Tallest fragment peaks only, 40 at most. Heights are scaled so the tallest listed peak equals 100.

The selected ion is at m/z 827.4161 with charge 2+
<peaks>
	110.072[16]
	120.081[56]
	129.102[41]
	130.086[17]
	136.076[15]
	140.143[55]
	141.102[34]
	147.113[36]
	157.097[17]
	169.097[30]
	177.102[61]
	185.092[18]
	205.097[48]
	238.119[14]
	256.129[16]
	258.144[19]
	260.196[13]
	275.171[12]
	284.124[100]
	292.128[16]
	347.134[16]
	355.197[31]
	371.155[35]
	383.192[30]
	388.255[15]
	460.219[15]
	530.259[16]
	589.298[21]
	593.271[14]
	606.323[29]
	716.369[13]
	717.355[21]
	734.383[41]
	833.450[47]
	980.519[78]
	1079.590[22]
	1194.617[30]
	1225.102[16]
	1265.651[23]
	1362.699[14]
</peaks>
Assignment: GFSPADVFVQW[Dioxidation]LQK, probability 90%
Modified residues: dioxidation on W11; Share of listed intensity explained: 87%; Cleavages seen: 12 of 13; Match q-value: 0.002; Measured neutral mass: 1652.818 Da
Matched peaks:
<peaks>
	110.072[16] [?]
	120.081[56] [imm F]
	129.102[41] [y1-H2O]
	130.086[17] [y1-NH3]
	136.076[15] [?]
	140.143[55] [?]
	141.102[34] [PA-CO internal]
	147.113[36] [y1]
	157.097[17] [SP-CO internal]
	169.097[30] [PA internal]
	177.102[61] [a2]
	185.092[18] [SP internal]
	205.097[48] [b2]
	238.119[14] [SPA-H2O internal]
	256.129[16] [SPA internal]
	258.144[19] [y2-NH3]
	260.196[13] [?]
	275.171[12] [y2]
	284.124[100] [PAD internal]
	292.128[16] [b3]
	347.134[16] [QW[Dioxidation] internal]
	355.197[31] [?]
	371.155[35] [SPAD internal]
	383.192[30] [PADV internal]
	388.255[15] [y3]
	460.219[15] [b5]
	530.259[16] [PADVF internal]
	589.298[21] [y4-NH3]
	593.271[14] [FVQW[Dioxidation] internal]
	606.323[29] [y4]
	716.369[13] [y12-H2O(2+)]
	717.355[21] [y5-NH3]
	734.383[41] [y5]
	833.450[47] [y6]
	980.519[78] [y7]
	1079.590[22] [y8]
	1194.617[30] [y9]
	1225.102[16] [?]
	1265.651[23] [y10]
	1362.699[14] [y11]
</peaks>

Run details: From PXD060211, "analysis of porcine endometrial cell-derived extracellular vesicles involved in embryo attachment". Organism of origin: Sus scrofa domesticus. Conditions of this sample: strain: primary endometrial cells; material: extracellular vesicles from cell culture medium; medium: DMEM without fetal bovine serum. Cleaved with trypsin. Spectra were acquired on Q Exactive.